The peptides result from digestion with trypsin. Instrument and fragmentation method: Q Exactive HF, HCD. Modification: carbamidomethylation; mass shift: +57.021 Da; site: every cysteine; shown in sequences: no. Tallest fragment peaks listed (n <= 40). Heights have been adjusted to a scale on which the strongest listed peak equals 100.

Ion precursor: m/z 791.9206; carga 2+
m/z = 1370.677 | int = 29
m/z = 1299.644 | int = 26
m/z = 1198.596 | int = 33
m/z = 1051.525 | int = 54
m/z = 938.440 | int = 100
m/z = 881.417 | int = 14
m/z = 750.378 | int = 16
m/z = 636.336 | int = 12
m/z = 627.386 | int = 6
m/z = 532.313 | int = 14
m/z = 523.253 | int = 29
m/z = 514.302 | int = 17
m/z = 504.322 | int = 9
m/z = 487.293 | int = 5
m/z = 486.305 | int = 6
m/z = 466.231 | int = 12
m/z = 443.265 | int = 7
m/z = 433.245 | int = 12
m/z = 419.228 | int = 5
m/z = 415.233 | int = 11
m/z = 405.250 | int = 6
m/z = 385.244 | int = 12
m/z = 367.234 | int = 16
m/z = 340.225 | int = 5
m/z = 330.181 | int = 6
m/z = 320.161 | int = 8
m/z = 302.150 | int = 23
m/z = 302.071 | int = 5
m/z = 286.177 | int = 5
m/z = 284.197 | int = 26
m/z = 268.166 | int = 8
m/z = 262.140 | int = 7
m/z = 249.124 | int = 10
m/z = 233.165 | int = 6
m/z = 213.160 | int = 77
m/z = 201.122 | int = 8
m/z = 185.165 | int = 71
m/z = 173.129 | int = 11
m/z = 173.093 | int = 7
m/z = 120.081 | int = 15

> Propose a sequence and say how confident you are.
VLATFIGMNLGGFDK
Confidence in the match: 99%

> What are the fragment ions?
938.44 -> y9, 213.16 -> b2, 185.17 -> a2, 1051.53 -> y10, 1198.60 -> y11, 523.25 -> y5, 1370.68 -> y13, 1299.64 -> y12, 284.20 -> b3, 302.15 -> internal-ATF-H2O, 514.30 -> b5-H2O, 750.38 -> y7, 367.23 -> b4-H2O, 120.08 -> F immonium, 881.42 -> y8, 532.31 -> b5, 433.25 -> internal-LATF, 385.24 -> b4, 466.23 -> y4, 636.34 -> y6, 249.12 -> internal-TF, 504.32 -> a5, 268.17 -> internal-LAT-H2O, 320.16 -> internal-ATF, 262.14 -> y2, 173.09 -> internal-AT, 627.39 -> b6-H2O, 419.23 -> internal-TFIG, 286.18 -> internal-LAT